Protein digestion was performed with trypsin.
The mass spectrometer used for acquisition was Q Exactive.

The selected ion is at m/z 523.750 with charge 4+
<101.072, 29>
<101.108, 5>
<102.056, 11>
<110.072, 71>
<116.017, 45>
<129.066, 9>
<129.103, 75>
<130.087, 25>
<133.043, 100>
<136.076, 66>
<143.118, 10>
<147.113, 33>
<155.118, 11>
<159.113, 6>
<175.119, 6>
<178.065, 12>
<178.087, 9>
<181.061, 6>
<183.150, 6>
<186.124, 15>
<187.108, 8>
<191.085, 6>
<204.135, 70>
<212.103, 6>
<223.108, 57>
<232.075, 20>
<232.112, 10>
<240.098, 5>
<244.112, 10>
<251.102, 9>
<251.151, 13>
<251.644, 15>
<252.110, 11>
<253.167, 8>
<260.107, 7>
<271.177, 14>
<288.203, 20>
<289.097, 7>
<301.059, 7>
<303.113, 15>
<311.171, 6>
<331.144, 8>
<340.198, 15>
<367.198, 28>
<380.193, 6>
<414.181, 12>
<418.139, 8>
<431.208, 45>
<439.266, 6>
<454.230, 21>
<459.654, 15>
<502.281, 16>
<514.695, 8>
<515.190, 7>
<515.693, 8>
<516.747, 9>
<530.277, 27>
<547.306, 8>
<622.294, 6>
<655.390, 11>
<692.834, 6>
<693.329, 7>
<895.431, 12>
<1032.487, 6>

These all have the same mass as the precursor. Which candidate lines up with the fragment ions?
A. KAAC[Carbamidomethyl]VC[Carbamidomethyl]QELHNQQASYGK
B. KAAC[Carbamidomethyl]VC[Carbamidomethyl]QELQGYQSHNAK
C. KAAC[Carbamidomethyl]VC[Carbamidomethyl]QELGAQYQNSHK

A, sequence KAAC[Carbamidomethyl]VC[Carbamidomethyl]QELHNQQASYGK. Matching the b and y ions to the spectrum gives 10 for A, 6 for B and 6 for C.

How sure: 99%
Fragment ions: immonium Q = 101.072, a1 = 101.108, immonium E = 102.056, immonium H = 110.072, y1-H2O = 129.103, y1-NH3 = 130.087, immonium C(cam) = 133.043, immonium Y = 136.076, y1 = 147.113, y2-H2O = 186.124, y2-NH3 = 187.108, y2 = 204.135, int(SY-CO) = 223.108, int(AC[Carbamidomethyl]) = 232.075, int(C[Carbamidomethyl]V-CO) = 232.112, int(SY) = 251.102, int(LH) = 251.151, int(HN) = 252.110, b3-H2O = 253.167, int(C[Carbamidomethyl]V) = 260.107, b3 = 271.177, int(C[Carbamidomethyl]Q) = 289.097, int(AAC[Carbamidomethyl]) = 303.113, int(AC[Carbamidomethyl]V) = 331.144, y3 = 367.198, int(ELH) = 380.193, b4-NH3 = 414.181, int(C[Carbamidomethyl]QE) = 418.139, b4 = 431.208, y4 = 454.230, a5 = 502.281, y9++ = 516.747, b5 = 530.277, y12-H2O++ = 692.834, y12-NH3++ = 693.329, y8 = 895.431, y9 = 1032.487